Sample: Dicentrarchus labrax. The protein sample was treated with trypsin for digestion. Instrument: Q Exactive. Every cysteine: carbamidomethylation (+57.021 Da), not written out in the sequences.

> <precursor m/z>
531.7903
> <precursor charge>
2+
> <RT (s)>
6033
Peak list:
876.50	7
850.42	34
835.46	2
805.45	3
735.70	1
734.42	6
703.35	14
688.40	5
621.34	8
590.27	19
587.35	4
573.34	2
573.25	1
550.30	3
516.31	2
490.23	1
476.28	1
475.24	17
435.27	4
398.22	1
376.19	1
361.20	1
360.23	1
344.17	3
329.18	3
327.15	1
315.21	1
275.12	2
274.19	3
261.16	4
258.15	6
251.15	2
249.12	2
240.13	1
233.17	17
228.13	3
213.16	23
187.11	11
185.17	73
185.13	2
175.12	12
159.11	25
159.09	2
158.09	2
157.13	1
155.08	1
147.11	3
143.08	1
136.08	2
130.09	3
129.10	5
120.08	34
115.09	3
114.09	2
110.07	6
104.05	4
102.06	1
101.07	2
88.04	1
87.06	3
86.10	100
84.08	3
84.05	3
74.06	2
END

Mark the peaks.
immonium L/I	86.10
immonium N	87.06
immonium D	88.04
immonium F	120.08
y(1)-NH3	158.09
immonium W	159.09
y(1)	175.12
a(2)	185.17
b(2)	213.16
internal IF-CO	233.17
internal IF	261.16
y(2)-NH3	344.17
b(3)	360.23
y(2)	361.20
internal FID	376.19
y(3)	475.24
internal FIDN	490.23
y(4)-NH3	573.25
y(4)	590.27
y(5)	703.35
y(6)	850.42

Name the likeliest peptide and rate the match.
VIFIDNWR - 99%
Looks chimeric with: SVAAIADFIR, charge 2, m/z 531.80; its peaks: b(2) 187.11, b(3) 258.15, b(4) 329.18, y(3) 435.27, y(4) 550.30, y(5) 621.34, y(6) 734.42, y(7) 805.45, y(8) 876.50